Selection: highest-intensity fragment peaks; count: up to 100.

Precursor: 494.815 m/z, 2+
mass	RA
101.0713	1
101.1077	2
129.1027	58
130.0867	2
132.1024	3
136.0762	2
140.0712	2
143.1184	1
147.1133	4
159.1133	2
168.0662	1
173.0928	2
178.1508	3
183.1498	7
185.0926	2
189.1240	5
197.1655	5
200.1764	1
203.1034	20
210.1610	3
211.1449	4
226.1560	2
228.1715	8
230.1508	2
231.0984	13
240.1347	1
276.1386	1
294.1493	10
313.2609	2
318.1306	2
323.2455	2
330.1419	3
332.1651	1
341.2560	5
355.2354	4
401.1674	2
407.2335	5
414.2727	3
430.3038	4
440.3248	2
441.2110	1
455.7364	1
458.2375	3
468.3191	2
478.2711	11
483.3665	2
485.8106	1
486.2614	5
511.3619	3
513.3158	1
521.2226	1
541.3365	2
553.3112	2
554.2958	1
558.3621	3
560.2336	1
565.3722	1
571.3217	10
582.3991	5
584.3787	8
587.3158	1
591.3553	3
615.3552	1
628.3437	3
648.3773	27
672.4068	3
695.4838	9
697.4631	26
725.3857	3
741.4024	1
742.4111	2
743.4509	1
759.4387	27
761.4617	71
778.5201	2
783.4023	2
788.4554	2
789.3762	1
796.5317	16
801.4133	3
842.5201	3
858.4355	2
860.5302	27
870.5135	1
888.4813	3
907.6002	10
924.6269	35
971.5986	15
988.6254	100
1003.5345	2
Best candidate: KVIGIAIM(+15.99)K
How sure: near certain
Modified residues: oxidation on M8; Formula: C45H85N11O11S; Share of listed intensity explained: 65%; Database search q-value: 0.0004; Taxon: Homo sapiens; Order not shown by the fragments: none
Fragment annotation: 147.11 y1, 294.15 y2, 407.23 y3, 478.27 y4, 591.36 y5, 648.38 y6, 761.46 y7, 860.53 y8, 228.17 b2, 341.26 b3, 511.36 b5, 582.40 b6, 695.48 b7, 842.52 b8, 129.10 y1-H2O, 130.09 y1-NH3, 230.15 y2-CH4SO, 276.14 y2-H2O, 414.27 y4-CH4SO, 584.38 y6-CH4SO, 697.46 y7-CH4SO, 796.53 y8-CH4SO, 210.16 b2-H2O, 211.14 b2-NH3, 323.25 b3-H2O, 565.37 b6-NH3, 778.52 b8-CH4SO, 101.11 a1, 200.18 a2, 313.26 a3, 483.37 a5, 485.81 precursor-H2O 2+, 988.63 precursor, 332.17 int. AIM(+15.99), 355.24 int. IGIA
Likely also present: TESNQKLGL/2 at m/z 495.27, with 132.10 y1, 189.12 y2, 231.10 b2, 318.13 b3, 430.30 y4, 558.36 y5, 560.23 b5, 672.41 y6, 759.44 y7, 801.41 b7, 858.44 b8, 888.48 y8

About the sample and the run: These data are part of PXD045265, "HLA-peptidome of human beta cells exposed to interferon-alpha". The sample under study is from Homo sapiens. Recorded for this sample: strain: ECN90 beta-cell line; material: pancreatic beta cells; treatment: interferon-alpha; fraction: even HPLC fractions pool. Measurement was carried out with no protease digestion. Analysis was carried out on Q Exactive HF.